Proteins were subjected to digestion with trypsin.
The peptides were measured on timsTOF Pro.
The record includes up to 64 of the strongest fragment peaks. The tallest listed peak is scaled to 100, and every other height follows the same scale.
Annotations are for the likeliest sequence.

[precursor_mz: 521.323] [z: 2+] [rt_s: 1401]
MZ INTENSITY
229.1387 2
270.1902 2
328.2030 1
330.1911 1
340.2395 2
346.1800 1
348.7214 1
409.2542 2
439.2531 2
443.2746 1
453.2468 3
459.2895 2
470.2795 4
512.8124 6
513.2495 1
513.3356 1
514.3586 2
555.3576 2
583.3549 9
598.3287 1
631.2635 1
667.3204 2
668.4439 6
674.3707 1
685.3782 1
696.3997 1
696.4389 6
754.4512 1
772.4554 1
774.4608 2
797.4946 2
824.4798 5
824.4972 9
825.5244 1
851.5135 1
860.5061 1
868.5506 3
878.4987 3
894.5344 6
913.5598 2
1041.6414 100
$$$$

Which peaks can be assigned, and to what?
270.1902: b2 | 348.7214: b6 2+ | 453.2468: b4-NH3 | 459.2895: y4 | 470.2795: b4 | 512.8124: precursor-NH3 2+ | 555.3576: y5-NH3 | 583.3549: b5 | 668.4439: a6 | 696.4389: b6 | 754.4512: y7-H2O | 772.4554: y7 | 824.4972: b7 | 878.4987: b8-NH3 | 1041.6414: precursor

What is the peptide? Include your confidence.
{"IREALLQAK": "98%"}

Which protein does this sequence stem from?
Ribosome-binding ATPase YchF (ychF, A0A1J7BSA8), residues 166 to 174.

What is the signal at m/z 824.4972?
The annotation at m/z 824.4972 is b7, which stands for the first 7 residues (IREALLQ), charge 1+.

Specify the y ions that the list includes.
y4 and y7.

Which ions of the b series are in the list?
b2, b4, b5, b6 and b7.